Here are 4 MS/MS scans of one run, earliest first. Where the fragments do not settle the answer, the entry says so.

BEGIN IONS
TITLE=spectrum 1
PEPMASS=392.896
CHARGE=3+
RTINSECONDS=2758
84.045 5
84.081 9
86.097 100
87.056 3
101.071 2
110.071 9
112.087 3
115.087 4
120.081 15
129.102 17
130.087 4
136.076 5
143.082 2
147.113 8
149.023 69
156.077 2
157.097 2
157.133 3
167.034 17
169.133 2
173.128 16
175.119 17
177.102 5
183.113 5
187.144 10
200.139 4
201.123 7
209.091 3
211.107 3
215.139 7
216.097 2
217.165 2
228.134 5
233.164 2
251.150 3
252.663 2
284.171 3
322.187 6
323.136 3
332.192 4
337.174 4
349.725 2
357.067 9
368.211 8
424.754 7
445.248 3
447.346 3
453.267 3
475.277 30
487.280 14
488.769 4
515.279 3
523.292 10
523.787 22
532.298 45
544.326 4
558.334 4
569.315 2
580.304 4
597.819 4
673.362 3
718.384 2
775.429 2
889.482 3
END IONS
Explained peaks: none
Top candidate: not identified

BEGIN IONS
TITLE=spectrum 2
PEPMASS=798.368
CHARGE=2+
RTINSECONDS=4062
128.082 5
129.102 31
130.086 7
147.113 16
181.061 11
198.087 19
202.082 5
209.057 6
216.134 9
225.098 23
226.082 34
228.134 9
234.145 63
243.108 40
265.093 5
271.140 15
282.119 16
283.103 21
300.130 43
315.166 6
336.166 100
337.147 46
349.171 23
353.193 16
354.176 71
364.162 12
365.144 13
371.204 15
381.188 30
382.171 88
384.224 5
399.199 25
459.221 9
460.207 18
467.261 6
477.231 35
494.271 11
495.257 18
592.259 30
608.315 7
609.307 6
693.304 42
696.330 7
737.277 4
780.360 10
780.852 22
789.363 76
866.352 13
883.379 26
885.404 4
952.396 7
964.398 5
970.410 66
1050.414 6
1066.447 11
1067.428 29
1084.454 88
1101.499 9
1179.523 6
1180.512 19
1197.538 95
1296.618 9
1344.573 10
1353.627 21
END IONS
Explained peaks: none
Top candidate: unidentified

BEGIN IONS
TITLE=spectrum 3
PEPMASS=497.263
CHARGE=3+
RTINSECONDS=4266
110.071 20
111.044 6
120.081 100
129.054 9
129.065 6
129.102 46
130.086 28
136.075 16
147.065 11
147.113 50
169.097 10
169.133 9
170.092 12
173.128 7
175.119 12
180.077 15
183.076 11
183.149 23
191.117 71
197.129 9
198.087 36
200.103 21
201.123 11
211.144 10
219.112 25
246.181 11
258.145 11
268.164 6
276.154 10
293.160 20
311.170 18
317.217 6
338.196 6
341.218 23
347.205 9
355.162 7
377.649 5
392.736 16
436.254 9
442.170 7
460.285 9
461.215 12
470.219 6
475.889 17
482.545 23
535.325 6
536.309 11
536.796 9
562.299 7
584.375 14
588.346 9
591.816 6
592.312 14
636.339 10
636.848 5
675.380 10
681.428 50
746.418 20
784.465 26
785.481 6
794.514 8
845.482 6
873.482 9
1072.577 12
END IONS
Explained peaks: none
Top candidate: unassigned

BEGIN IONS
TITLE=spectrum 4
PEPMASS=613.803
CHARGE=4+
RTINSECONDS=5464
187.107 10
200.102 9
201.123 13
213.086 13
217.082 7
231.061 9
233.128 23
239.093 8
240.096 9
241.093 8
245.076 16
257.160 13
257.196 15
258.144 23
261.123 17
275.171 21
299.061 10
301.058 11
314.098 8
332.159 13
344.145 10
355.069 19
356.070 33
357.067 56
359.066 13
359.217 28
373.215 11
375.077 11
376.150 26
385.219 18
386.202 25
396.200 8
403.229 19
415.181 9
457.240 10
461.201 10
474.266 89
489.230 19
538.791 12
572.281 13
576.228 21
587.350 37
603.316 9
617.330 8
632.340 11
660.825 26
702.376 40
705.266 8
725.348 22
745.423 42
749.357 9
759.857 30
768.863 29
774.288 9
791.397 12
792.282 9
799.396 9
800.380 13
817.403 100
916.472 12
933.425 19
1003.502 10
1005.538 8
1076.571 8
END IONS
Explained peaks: none
Top candidate: unassigned

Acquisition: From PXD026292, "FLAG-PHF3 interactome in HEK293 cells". Sample origin: Homo sapiens. The study identifies PHF3 as a reader of the phosphorylated RNA polymerase II C-terminal domain and a regulator of transcription and mRNA stability. This dataset maps the PHF3 interactome: FLAG-tagged PHF3 was transiently expressed in HEK293T cells and immunoprecipitated with anti-FLAG beads, with empty-vector immunoprecipitations as controls, across several independent experiments. Recorded for this sample: strain: HEK293T; material: cells (anti-FLAG immunoprecipitate); time: 48 h after transfection. Proteins were cut into peptides with trypsin. Instrument = Q Exactive; fragmentation = HCD.